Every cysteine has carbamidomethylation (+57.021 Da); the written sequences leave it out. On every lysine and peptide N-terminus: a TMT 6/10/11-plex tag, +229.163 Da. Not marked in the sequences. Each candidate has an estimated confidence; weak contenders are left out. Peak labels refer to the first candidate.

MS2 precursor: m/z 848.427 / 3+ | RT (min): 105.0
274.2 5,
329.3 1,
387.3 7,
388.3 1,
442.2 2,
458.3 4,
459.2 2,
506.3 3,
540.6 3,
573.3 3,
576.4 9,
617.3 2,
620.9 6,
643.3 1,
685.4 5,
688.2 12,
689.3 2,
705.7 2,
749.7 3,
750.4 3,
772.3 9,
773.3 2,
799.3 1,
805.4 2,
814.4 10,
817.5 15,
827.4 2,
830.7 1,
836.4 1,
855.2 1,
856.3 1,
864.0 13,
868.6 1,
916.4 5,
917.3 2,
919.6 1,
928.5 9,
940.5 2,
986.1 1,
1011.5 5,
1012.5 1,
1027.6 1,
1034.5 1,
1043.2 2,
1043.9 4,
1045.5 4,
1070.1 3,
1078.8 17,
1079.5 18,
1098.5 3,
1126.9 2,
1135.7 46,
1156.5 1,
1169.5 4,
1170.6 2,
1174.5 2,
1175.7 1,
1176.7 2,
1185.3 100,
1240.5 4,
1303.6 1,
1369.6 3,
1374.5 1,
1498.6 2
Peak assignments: {"1185.3": "b21++", "1135.7": "b20++", "1079.5": "b19++", "817.5": "y7", "864.0": "b15++", "688.2": "y6", "814.4": "b14++", "772.3": "b5", "576.4": "b10-H2O++ or b15+++", "928.5": "b16++", "387.3": "y3", "620.9": "b11++", "685.4": "b12++", "916.4": "y8", "274.2": "y2", "1011.5": "b8", "1045.5": "y9", "1240.5": "b11", "458.3": "y4", "1169.5": "b10", "749.7": "b13++", "1070.1": "b19-H2O++", "573.3": "y5", "1369.6": "b12", "1098.5": "b9", "1174.5": "y10", "442.2": "b2", "940.5": "b7", "689.3": "y6 iso1", "1170.6": "b10 iso1", "917.3": "y8 iso1", "773.3": "b5 iso1", "388.3": "y3 iso1", "1012.5": "b8 iso1"}
Ranking:
  VLSNEPAASAAEEEVEDDALVR (99%)
Modified residues: only the fixed ones
Chemical formula: C104[13C]4H176N27[15N]O42
Monoisotopic mass: 2542.2601 Da
Matched intensity: 83%

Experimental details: The specimen is from Mus musculus. Digestion: trypsin. The peptide ions were fragmented by CID. MS2 resolution: low (0.5 m/z tolerance).